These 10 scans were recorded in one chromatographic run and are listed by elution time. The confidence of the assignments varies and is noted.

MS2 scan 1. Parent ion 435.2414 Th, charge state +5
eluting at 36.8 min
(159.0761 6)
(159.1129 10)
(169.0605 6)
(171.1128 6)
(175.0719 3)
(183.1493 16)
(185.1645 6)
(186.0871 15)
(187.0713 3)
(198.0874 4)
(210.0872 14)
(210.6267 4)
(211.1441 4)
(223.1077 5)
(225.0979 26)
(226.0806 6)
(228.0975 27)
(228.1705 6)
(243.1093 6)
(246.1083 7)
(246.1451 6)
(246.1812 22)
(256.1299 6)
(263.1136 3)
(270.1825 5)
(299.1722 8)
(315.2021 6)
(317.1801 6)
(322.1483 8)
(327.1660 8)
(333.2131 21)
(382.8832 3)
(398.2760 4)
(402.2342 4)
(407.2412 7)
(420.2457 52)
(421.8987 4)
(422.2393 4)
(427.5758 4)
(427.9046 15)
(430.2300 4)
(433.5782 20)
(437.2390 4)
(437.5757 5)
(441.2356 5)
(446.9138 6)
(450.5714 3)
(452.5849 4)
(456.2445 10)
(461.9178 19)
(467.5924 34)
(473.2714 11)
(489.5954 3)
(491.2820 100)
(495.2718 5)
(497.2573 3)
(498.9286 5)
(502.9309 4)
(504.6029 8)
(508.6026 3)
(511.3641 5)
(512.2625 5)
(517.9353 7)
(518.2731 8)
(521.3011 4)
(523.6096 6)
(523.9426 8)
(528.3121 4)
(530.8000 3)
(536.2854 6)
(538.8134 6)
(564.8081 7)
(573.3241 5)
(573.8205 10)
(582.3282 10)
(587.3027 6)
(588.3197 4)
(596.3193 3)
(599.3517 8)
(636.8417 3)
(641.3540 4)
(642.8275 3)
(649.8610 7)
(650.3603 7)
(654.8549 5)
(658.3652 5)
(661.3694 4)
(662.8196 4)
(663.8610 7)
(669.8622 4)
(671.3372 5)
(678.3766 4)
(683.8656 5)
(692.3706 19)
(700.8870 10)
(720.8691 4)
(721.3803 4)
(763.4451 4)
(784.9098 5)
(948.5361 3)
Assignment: KVAVLHDK(cam)QSYGQGIASSVK
P(correct): 70%
Measured neutral mass: 2171.171 Da
Labelled peaks: 246.1812 y2; 333.2131 y3; 420.2457 y4; 210.6267 y4^2+; 491.2820 y5; 246.1451 y5^2+; 228.1705 b2; 398.2760 b4; 511.3641 b5; 763.4451 b7; 538.8134 b9^2+; 582.3282 b10^2+; 663.8610 b11^2+; 692.3706 b12^2+; 461.9178 b12^3+; 504.6029 b13^3+; 784.9098 b14^2+; 523.6096 b14^3+; 315.2021 y3-H2O; 402.2342 y4-H2O; 473.2714 y5-H2O; 211.1441 b2-NH3; 573.3241 b10-H2O^2+; 573.8205 b10-NH3^2+; 654.8549 b11-H2O^2+; 683.8656 b12-NH3^2+; 159.0761 AS internal; 171.1128 VA internal; 175.0719 SS internal; 186.0871 GQ internal; 228.0975 ASS-H2O internal; 243.1093 GQG internal; 246.1083 ASS internal; 270.1825 VAV internal; 299.1722 QGI internal; 523.9426 b14^3+ iso1

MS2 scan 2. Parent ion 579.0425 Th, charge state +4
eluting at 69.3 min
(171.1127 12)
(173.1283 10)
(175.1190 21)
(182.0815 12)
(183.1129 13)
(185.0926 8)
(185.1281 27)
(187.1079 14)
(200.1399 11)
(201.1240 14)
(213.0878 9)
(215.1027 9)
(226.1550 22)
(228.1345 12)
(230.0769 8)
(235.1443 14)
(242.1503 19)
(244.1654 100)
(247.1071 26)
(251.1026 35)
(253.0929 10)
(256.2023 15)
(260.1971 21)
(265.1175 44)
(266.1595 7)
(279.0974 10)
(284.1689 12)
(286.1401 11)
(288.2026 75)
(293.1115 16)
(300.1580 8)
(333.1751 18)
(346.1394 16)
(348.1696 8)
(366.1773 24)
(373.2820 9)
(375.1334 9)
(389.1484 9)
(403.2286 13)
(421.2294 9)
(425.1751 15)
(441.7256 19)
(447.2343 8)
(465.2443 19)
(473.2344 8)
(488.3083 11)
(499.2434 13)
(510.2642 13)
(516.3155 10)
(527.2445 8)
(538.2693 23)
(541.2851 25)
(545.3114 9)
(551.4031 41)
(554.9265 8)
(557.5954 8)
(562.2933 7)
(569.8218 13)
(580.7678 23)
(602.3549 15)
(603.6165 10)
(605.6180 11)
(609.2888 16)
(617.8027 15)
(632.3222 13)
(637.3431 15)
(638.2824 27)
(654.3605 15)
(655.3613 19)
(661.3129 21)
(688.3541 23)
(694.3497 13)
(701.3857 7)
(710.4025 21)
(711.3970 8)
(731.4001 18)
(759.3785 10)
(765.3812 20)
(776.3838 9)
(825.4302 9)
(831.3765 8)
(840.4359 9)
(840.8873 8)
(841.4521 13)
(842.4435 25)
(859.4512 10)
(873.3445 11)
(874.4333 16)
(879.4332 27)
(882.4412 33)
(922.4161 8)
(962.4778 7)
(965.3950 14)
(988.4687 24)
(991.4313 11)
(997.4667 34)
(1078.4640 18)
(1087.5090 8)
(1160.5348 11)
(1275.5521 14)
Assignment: TADHLVGANLSGHDSHGVGMIPK
P(correct): 99%
Theoretical neutral mass: 2312.1332 Da | Error: +3.3 ppm | Matched intensity: 19% | Measured neutral mass: 2312.141 Da
Labelled peaks: 244.1654 y2; 545.3114 y5; 617.8027 y12^2+; 661.3129 y13^2+; 425.1751 b4; 538.2693 b5; 694.3497 b7; 765.3812 b8; 879.4332 b9; 609.2888 b19^3+; 226.1550 y2-H2O; 1160.5348 y11-NH3; 510.2642 a5

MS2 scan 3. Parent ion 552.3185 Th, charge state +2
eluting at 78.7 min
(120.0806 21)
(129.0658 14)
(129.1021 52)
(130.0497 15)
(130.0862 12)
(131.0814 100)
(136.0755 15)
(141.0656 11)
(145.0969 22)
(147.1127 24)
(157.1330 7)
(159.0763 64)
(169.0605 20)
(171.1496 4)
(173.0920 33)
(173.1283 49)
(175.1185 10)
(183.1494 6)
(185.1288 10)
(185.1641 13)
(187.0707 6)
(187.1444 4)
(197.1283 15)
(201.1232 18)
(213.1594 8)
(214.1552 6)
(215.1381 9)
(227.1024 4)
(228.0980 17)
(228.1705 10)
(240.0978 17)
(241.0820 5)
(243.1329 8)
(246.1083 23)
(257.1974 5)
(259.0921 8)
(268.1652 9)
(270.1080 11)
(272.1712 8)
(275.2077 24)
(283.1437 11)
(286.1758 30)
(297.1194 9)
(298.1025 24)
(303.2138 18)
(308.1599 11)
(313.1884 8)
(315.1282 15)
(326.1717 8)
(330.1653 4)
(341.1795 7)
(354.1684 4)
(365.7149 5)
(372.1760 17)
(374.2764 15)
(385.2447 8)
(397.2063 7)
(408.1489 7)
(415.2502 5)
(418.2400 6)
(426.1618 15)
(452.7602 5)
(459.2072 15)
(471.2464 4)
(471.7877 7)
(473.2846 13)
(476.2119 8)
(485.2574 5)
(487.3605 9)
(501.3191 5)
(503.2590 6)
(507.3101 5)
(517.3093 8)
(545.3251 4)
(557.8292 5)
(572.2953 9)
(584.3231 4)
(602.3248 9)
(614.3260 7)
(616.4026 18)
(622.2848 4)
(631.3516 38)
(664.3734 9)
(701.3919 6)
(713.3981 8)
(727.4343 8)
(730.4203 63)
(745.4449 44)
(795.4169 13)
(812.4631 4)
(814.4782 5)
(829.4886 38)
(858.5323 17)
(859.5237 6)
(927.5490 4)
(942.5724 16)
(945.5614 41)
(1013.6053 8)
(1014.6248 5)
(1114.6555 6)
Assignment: SASLEEIVKK
P(correct): 99%
Theoretical neutral mass: 1102.6234 Da | Error: -0.9 ppm | Matched intensity: 39% | Measured neutral mass: 1102.622 Da
Labelled peaks: 147.1127 y1; 275.2077 y2; 374.2764 y3; 487.3605 y4; 616.4026 y5; 745.4449 y6; 858.5323 y7; 945.5614 y8; 473.2846 y8^2+; 159.0763 b2; 246.1083 b3; 129.1021 y1-H2O; 130.0862 y1-NH3; 257.1974 y2-H2O; 727.4343 y6-H2O; 927.5490 y8-H2O; 141.0656 b2-H2O; 228.0980 b3-H2O; 341.1795 b4-H2O; 131.0814 a2; 330.1653 SLE internal; 354.1684 LEE-H2O internal; 372.1760 LEE internal; 459.2072 SLEE internal; 471.2464 EEIV internal; 485.2574 LEEI internal

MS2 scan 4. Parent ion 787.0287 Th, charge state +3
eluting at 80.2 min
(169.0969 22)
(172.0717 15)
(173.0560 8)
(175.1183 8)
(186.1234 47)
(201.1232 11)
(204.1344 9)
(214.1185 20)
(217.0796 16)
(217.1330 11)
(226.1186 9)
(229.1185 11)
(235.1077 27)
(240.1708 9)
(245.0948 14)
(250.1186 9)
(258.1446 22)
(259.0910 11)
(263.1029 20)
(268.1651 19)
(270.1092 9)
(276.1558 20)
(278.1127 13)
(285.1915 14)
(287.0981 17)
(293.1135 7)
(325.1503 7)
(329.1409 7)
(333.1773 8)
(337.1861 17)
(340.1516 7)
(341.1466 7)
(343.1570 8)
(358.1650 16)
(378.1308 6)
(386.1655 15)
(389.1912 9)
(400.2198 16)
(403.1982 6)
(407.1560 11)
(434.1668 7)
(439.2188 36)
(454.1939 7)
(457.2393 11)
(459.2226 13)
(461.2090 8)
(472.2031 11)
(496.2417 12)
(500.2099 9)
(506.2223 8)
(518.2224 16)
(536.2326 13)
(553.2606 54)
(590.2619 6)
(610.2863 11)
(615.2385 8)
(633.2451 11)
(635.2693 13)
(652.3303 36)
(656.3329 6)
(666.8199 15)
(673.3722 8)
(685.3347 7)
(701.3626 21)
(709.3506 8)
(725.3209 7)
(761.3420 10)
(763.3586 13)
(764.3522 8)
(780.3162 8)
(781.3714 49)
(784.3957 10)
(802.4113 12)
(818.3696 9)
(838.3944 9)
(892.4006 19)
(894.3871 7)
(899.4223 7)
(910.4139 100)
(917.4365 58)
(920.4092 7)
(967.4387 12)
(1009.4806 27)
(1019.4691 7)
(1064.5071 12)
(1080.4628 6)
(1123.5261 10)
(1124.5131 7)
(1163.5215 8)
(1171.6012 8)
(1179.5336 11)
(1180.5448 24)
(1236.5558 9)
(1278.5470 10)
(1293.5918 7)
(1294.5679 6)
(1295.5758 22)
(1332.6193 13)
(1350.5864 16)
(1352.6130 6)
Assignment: no peptide assigned
Measured neutral mass: 2358.064 Da

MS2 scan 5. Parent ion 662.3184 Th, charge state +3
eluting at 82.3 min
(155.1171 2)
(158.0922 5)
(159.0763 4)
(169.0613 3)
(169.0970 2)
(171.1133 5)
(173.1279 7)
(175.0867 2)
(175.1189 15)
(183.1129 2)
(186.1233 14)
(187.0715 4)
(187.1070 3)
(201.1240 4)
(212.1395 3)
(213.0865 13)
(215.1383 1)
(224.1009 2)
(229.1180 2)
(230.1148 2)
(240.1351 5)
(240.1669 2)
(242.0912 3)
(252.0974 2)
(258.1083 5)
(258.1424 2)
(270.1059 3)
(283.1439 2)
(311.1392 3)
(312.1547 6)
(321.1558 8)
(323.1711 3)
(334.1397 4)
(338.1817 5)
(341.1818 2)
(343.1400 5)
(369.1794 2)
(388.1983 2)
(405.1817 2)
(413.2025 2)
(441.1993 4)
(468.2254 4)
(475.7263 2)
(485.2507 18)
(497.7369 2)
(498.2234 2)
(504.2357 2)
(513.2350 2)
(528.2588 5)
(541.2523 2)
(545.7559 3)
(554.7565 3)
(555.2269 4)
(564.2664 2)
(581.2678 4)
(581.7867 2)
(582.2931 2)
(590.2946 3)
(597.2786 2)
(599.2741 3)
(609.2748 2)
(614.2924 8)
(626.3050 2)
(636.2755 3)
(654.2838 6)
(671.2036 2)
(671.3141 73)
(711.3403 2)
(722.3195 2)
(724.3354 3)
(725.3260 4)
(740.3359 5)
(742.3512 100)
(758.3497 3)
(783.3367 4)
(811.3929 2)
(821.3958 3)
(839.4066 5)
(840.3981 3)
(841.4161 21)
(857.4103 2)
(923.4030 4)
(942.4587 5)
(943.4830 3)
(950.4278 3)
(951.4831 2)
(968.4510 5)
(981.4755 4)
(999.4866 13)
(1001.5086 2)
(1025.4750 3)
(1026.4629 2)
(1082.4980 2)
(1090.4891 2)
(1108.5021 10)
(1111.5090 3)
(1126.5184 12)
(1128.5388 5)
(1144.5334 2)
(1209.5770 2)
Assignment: GKW(ox)GTPDVEGTVAGEFYR
P(correct): 75%
Measured neutral mass: 1983.933 Da
Labelled peaks: 175.1189 y1; 338.1817 y2; 485.2507 y3; 614.2924 y4; 671.3141 y5; 742.3512 y6; 841.4161 y7; 942.4587 y8; 999.4866 y9; 1128.5388 y10; 186.1233 b2; 388.1983 b3; 758.3497 b7; 857.4103 b8; 1144.5334 b11; 158.0922 y1-NH3; 321.1558 y2-NH3; 468.2254 y3-NH3; 654.2838 y5-NH3; 724.3354 y6-H2O; 725.3260 y6-NH3; 981.4755 y9-H2O; 1111.5090 y10-NH3; 1209.5770 y11-H2O; 711.3403 y13-H2O^2+; 169.0970 b2-NH3; 528.2588 b5-H2O; 740.3359 b7-H2O; 839.4066 b8-H2O; 840.3981 b8-NH3; 968.4510 b9-H2O; 1025.4750 b10-H2O; 1026.4629 b10-NH3; 513.2350 b10-H2O^2+; 1126.5184 b11-H2O; 159.0763 GT internal; 169.0613 EG-H2O internal; 171.1133 VA internal; 173.1279 TV-CO internal; 183.1129 TV-H2O internal; 187.0715 EG internal; 201.1240 TV internal; 213.0865 PD internal; 229.1180 VE internal; 240.1351 GTV-H2O internal; 258.1083 AGE internal; 258.1424 GTV internal; 283.1439 FY-CO internal; 311.1392 FY internal; 312.1547 PDV internal; 334.1397 GEF internal; 413.2025 TPDV internal; 441.1993 PDVE internal

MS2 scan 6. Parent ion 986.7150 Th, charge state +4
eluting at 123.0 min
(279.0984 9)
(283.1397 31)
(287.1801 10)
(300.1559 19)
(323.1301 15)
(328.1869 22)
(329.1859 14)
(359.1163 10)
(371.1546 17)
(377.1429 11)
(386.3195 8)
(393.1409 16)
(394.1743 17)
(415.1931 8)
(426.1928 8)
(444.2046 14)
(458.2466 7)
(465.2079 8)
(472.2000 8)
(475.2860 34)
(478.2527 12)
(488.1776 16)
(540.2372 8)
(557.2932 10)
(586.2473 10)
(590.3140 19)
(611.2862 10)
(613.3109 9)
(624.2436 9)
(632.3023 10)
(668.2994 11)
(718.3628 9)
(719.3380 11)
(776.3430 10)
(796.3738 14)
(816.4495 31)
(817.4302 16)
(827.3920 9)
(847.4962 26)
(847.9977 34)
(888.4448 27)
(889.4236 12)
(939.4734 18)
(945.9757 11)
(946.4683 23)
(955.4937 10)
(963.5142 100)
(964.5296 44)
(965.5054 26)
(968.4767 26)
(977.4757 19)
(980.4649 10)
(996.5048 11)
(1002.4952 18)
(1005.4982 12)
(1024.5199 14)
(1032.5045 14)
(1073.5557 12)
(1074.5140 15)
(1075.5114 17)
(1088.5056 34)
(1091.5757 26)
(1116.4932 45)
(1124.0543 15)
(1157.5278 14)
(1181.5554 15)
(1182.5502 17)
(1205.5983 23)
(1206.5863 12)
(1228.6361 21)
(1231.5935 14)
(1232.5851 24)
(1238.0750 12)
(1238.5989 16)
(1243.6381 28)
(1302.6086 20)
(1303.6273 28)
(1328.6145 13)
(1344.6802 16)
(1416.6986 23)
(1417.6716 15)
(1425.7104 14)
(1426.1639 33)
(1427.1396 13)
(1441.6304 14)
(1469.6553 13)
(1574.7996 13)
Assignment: VVEFNDYVQPNAALDAGDLDANSFQHQPYLDSQIK with a sodium ion in place of a proton (+21.982 Da) (unlocalised)
P(correct): 40%
Measured neutral mass: 3942.831 Da
Labelled peaks: 475.2860 y4; 590.3140 y5; 963.5142 y8; 1091.5757 y9; 1228.6361 y10; 888.4448 y15^2+; 1002.4952 y17^2+; 1088.5056 y19^2+; 1124.0543 y20^2+; 1181.5554 y21^2+; 1238.0750 y22^2+; 328.1869 b3; 1116.4932 b9; 1469.6553 b13; 1427.1396 b26^2+; 1073.5557 y9-H2O; 283.1397 PNA internal; 300.1559 ALD internal

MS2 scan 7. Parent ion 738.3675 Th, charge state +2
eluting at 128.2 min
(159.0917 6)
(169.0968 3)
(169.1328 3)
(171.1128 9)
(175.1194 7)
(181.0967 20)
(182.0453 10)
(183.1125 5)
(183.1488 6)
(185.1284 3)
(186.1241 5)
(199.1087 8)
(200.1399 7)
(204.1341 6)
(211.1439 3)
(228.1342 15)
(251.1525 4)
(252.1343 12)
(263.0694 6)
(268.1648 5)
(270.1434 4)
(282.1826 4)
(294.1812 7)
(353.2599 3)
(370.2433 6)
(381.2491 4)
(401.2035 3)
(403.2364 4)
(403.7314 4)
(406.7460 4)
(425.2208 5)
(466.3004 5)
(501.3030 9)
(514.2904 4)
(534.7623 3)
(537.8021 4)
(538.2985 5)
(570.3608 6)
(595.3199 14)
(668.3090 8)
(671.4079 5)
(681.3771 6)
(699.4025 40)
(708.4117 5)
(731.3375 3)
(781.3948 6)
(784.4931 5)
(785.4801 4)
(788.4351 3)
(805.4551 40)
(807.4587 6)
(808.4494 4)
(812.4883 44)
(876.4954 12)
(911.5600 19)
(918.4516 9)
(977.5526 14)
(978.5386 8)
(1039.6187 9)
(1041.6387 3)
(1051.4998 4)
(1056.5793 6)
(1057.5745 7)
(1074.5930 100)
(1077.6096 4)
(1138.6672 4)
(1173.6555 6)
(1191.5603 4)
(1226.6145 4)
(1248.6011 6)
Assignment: GAVGSSVHLAGDMFK
P(correct): 70%
Measured neutral mass: 1474.720 Da
Labelled peaks: 294.1812 y2; 425.2208 y3; 668.3090 y6; 781.3948 y7; 918.4516 y8; 1248.6011 y12; 228.1342 b3; 200.1399 a3

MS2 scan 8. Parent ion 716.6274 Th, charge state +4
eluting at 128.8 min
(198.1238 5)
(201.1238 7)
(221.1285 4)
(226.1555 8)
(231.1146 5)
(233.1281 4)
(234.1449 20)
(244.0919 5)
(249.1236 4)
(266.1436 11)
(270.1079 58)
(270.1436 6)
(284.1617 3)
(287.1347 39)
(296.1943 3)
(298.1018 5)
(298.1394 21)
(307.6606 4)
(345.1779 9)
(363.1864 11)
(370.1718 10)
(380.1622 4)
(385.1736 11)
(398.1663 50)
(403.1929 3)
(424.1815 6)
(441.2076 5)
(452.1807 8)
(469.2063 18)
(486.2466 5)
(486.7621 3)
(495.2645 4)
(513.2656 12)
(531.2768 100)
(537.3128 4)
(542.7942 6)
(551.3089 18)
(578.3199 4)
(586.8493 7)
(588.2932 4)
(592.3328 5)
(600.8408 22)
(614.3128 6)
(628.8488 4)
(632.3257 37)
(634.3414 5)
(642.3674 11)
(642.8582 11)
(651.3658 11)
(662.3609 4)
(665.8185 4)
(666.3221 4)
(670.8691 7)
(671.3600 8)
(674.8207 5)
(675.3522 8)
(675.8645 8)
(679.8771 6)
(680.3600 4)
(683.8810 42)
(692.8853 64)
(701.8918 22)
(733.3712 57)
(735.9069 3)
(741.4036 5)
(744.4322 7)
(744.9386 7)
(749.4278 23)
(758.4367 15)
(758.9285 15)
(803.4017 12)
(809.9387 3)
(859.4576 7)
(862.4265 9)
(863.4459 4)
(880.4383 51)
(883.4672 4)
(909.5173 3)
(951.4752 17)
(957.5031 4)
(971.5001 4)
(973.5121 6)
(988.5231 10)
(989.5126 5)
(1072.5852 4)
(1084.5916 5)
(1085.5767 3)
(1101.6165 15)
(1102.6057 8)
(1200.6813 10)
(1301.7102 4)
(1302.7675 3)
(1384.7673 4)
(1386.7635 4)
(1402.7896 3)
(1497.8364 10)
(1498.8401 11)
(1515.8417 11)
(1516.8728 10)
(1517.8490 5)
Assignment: KPWDYLK(cam)IVTTIPGDQAFTTPAESK
P(correct): 90%
Theoretical neutral mass: 2862.4804 Da | Error: +0.0 ppm | Matched intensity: 72% | Measured neutral mass: 2862.480 Da
Labelled peaks: 234.1449 y2; 363.1864 y3; 531.2768 y5; 266.1436 y5^2+; 632.3257 y6; 733.3712 y7; 880.4383 y8; 951.4752 y9; 674.8207 y13^2+; 226.1555 b2; 803.4017 b6; 988.5231 b7; 1101.6165 b8; 551.3089 b8^2+; 1200.6813 b9; 600.8408 b9^2+; 1301.7102 b10; 651.3658 b10^2+; 1402.7896 b11; 701.8918 b11^2+; 1515.8417 b12; 758.4367 b12^2+; 345.1779 y3-H2O; 513.2656 y5-H2O; 614.3128 y6-H2O; 307.6606 y6-H2O^2+; 862.4265 y8-H2O; 665.8185 y13-H2O^2+; 971.5001 b7-NH3; 486.2466 b7-NH3^2+; 1084.5916 b8-NH3; 542.7942 b8-NH3^2+; 592.3328 b9-NH3^2+; 642.3674 b10-H2O^2+; 642.8582 b10-NH3^2+; 1384.7673 b11-H2O; 692.8853 b11-H2O^2+; 1497.8364 b12-H2O; 1498.8401 b12-NH3; 749.4278 b12-H2O^2+; 201.1238 VT internal; 221.1285 FT-CO internal; 231.1146 FT-H2O internal; 244.0919 DQ internal; 249.1236 FT internal; 270.1079 PGD internal; 270.1436 TPA internal; 298.1394 PAE internal; 385.1736 PAES internal; 398.1663 PGDQ internal; 469.2063 PGDQA internal; 666.3221 y13-H2O^2+ iso1

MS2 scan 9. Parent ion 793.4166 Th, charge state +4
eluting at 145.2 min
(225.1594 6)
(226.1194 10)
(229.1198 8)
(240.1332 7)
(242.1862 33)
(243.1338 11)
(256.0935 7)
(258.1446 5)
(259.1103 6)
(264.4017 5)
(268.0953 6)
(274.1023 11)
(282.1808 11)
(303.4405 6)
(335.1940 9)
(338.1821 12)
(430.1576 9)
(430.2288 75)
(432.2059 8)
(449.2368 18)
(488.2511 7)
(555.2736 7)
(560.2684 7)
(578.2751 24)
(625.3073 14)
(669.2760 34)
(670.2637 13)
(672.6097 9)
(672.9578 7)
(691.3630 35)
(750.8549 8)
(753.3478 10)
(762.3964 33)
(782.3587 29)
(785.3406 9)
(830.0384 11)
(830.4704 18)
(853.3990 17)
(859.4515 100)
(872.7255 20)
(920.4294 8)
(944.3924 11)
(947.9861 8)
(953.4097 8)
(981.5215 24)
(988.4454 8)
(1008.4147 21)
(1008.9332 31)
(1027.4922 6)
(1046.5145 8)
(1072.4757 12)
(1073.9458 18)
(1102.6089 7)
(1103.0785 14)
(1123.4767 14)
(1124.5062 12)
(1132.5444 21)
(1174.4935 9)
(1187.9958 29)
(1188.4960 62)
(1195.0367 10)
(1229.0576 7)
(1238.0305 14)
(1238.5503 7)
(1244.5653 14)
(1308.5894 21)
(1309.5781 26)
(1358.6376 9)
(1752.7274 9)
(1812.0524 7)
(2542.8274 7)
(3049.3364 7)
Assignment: ALEASTKPIVAAIHSVAMGGGLELALGC(cam)NYR via the M+1 peak
P(correct): 60%
Measured neutral mass: 3169.637 Da (M+1 peak)
Labelled peaks: 338.1821 y2; 669.2760 y5; 782.3587 y6; 853.3990 y7; 830.4704 b17^2+; 981.5215 b21^2+; 555.2736 b6-H2O

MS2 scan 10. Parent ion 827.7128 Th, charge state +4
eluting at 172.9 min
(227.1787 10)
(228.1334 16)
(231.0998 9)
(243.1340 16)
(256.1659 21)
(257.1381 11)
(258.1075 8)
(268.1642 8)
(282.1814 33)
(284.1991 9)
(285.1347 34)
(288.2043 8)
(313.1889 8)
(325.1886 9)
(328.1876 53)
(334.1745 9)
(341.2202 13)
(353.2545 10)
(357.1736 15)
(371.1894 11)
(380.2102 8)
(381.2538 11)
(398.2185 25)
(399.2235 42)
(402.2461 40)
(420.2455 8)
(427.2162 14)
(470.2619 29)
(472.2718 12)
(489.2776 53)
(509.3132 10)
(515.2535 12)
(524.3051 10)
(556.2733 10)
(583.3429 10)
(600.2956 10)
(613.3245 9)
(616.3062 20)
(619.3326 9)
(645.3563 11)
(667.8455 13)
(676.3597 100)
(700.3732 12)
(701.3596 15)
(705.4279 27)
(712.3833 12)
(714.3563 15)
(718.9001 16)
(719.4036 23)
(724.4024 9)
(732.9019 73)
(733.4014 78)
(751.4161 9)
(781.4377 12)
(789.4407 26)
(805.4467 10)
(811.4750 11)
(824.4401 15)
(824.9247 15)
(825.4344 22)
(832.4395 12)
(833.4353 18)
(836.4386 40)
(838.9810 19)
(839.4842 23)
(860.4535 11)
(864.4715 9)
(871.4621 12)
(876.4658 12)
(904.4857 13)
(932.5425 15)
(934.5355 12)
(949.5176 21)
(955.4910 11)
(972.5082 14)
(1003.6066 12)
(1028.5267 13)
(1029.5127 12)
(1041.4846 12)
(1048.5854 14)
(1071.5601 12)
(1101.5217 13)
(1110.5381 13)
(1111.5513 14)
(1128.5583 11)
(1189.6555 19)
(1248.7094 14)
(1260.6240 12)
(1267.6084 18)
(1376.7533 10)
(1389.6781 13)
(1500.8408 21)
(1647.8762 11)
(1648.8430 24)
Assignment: no peptide assigned
Measured neutral mass: 3306.822 Da

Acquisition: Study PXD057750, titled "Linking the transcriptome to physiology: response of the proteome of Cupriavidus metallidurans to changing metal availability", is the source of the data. This sample is of Cupriavidus metallidurans CH34 origin. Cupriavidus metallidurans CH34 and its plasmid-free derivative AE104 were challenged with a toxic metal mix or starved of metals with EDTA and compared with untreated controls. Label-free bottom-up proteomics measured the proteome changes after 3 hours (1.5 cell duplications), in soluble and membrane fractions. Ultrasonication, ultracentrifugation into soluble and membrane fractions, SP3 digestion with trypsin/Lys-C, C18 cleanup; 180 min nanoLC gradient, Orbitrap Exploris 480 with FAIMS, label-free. Sample conditions: medium: Tris-buffered mineral salt medium with sodium gluconate. Digestion of the proteins employed trypsin. Spectra were acquired by HCD fragmentation; the instrument was Orbitrap Exploris 480.